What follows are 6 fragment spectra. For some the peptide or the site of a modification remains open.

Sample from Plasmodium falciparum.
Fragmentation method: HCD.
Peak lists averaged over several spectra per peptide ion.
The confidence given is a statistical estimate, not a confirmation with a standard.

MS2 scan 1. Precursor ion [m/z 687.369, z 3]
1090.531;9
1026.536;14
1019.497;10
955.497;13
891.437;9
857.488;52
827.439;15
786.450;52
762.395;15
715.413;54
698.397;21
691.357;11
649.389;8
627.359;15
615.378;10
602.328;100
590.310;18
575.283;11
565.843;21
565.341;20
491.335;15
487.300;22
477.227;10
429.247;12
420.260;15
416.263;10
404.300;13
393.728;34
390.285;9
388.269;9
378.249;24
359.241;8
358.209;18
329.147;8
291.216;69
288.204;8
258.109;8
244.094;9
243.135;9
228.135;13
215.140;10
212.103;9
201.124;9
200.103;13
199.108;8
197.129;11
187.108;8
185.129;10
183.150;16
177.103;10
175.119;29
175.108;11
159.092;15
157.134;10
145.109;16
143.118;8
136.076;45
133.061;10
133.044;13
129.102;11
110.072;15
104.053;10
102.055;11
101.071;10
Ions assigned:
y1 +R	175.12
y2 +I	288.20
y3 +A	359.24
y6 +GM(ox)Q	691.36
y7 +A	762.40
y8 +E	891.44
y9 +Q	1019.50
y10 +A	1090.53
b3 +(itraq4)-ISA	416.26
b4 +A	487.30
b5 +D	602.33
b6 +I	715.41
b7 +A	786.45
b8 +A	857.49
y6-CH4SO	627.36
y7-CH4SO	698.40
y8-CH4SO	827.44
y9-CH4SO	955.50
y10-CH4SO	1026.54
a3	388.27
int AAD	258.11
int AQE	329.15
Imm-Q	101.07
Imm-E	102.06
Imm-M	104.05
cleaved tag	145.11
Peptide candidates: {"(itraq4)-ISAADIAAIAQEAGM(ox)QAIR": 0.99}

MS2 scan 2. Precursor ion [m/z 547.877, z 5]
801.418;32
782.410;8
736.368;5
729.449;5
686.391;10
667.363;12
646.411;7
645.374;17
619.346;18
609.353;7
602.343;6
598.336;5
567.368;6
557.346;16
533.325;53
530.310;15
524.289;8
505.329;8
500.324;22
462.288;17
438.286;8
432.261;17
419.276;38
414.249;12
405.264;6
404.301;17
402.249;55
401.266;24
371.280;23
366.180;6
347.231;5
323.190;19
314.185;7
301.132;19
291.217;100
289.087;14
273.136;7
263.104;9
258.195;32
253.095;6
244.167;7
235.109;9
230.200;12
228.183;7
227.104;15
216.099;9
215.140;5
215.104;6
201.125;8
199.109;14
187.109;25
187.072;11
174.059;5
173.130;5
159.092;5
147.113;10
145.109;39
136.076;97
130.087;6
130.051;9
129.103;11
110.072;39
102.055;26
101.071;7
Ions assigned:
y1 +K(itraq4)	291.22
y2 +Q	419.28
y4 +PE	645.37
y4^2	323.19
b1 +(itraq4)-I	258.20
b2 +I	371.28
b3 +E	500.32
b4 +G	557.35
b5 +E	686.39
b6 +D	801.42
y2-H2O	401.27
y2-NH3	402.25
y3-H2O	530.31
y4-H2O^2	314.19
a1	230.20
int EG	187.07
int DV-CO	187.11
int PE-CO	199.11
int DV	215.10
int TN	216.10
int PE	227.10
int FD-CO	235.11
int FD	263.10
int HY-CO	273.14
int HY	301.13
int DLH	366.18
Imm-Q	101.07
Imm-E	102.06
Imm-H	110.07
Imm-Y	136.08
cleaved tag	145.11
Peptide candidates: {"(itraq4)-IIEGEDVFDLHYHYTNPEQK(itraq4)": 0.90}

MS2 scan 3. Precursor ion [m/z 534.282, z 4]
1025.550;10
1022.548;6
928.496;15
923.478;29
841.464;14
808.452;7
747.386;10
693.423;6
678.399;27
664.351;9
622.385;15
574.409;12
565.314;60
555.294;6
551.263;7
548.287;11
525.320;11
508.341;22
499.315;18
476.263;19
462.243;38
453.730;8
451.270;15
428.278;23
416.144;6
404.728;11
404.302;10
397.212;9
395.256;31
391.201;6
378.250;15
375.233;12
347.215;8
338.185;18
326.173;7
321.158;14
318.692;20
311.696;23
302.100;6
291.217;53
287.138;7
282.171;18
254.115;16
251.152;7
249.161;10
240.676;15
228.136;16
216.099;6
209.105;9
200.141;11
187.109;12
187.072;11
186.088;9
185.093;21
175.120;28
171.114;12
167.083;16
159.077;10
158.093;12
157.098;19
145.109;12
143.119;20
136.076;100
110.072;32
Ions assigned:
y1 +R	175.12
y2 +Y	338.19
y3 +L	451.27
y4 +N	565.31
y5 +I	678.40
y6 +Y	841.46
y7 +S	928.50
y8 +P	1025.55
b1 +(itraq4)-H	282.17
b2 +L	395.26
b3 +I	508.34
b4 +N	622.39
b4^2	311.70
b5 +A	693.42
b5^2	347.22
b6 +D	808.45
b6^2	404.73
b7 +D	923.48
b7^2	462.24
b8 +V	1022.55
b9^2 +S	555.29
y1-NH3	158.09
y2-NH3	321.16
y4-NH3	548.29
b7-NH3^2	453.73
int SP-CO	157.10
int AD-CO	159.08
int SP-H2O	167.08
int SP	185.09
int NA	186.09
int AD	187.07
int VS	187.11
int IN-CO	200.14
int IN	228.14
int ADD	302.10
int YIN	391.20
int NADD	416.14
Imm-H	110.07
Imm-Y	136.08
cleaved tag	145.11
Peptide candidates: {"(itraq4)-HLINADDVSPSYINLYR": 0.99}
Taxon: Plasmodium falciparum

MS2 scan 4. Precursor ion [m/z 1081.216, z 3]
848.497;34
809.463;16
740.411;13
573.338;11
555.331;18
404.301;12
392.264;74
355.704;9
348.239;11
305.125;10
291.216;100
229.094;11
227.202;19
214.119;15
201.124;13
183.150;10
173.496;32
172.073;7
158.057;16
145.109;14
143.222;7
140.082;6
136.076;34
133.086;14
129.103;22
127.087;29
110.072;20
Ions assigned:
y1 +K(itraq4)	291.22
y2 +T	392.26
y7	848.50
b4	573.34
b5^2 +H	355.70
b6 +V	809.46
b4-H2O	555.33
int TV	201.12
Imm-H	110.07
Imm-Y	136.08
cleaved tag	145.11
Peptide candidates: {"(itraq4)-IVESHVM(ox)TTFSNYDTFTFLGAQTVTK(itraq4)": 0.60, "another sequence or form": 0.40}

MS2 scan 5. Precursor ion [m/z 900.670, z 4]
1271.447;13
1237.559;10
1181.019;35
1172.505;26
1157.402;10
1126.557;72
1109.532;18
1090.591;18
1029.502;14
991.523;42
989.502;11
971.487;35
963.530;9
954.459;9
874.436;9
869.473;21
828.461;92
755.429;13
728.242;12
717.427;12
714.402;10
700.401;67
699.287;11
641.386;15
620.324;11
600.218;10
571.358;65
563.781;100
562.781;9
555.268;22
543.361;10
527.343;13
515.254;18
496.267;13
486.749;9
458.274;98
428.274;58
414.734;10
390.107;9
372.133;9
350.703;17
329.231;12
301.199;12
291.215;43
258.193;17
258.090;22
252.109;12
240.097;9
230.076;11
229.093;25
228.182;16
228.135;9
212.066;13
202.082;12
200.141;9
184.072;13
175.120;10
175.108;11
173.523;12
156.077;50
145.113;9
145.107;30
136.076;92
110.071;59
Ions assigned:
y1 +H	156.08
y2 +K(itraq4)	428.27
y3 +V	527.34
y4 +N	641.39
y5 +N	755.43
y6 +N	869.47
y7 +C(cam)	1029.50
y7^2	515.25
y8 +P	1126.56
y8^2	563.78
y9^2 +I	620.32
b1 +(itraq4)-L	258.19
b2 +A	329.23
b3 +E	458.27
b4 +I	571.36
b5 +E	700.40
b6 +Q	828.46
b7 +Y	991.52
b8 +V	1090.59
b19^2	1181.02
b20^2 +I	1237.56
y8-NH3	1109.53
y8-NH3^2	555.27
b19-NH3^2	1172.51
a4	543.36
a7	963.53
int NS-H2O	184.07
int NS	202.08
int NN	229.09
int ND	230.08
int NH	252.11
int PC(cam)	258.09
int PC(cam)N	372.13
int C(cam)ND	390.11
int PC(cam)NNN	600.22
int PC(cam)NNNV	699.29
Imm-H	110.07
Imm-Y	136.08
cleaved tag	145.11
Peptide candidates: {"(itraq4)-LAEIEQYVNSNNNHNSC(cam)NDIPC(cam)NNNVK(itraq4)H": 0.99}

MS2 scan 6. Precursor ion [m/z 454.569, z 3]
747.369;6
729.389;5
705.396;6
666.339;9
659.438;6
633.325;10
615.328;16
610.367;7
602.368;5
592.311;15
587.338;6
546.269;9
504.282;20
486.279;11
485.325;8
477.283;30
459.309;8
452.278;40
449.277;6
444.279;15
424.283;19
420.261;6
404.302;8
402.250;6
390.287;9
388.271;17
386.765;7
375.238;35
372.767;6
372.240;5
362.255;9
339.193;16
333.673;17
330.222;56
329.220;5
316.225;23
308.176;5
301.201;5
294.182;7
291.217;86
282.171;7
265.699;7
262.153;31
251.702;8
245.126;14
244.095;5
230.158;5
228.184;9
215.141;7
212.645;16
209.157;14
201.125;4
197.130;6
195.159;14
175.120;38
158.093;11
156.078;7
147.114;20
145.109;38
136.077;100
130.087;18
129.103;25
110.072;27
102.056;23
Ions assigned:
y1 +R	175.12
y2 +S	262.15
y3 +I	375.24
y4 +E	504.28
y5 +E	633.33
y6 +N	747.37
b1 +(itraq4)-H	282.17
b2 +G	339.19
b3 +L	452.28
b4^2 +Y	308.18
b5 +N	729.39
y1-NH3	158.09
y2-NH3	245.13
y4-H2O	486.28
a3	424.28
Imm-E	102.06
Imm-H	110.07
Imm-Y	136.08
cleaved tag	145.11
Peptide candidates: {"(itraq4)-HGLYNEEISR": 0.99}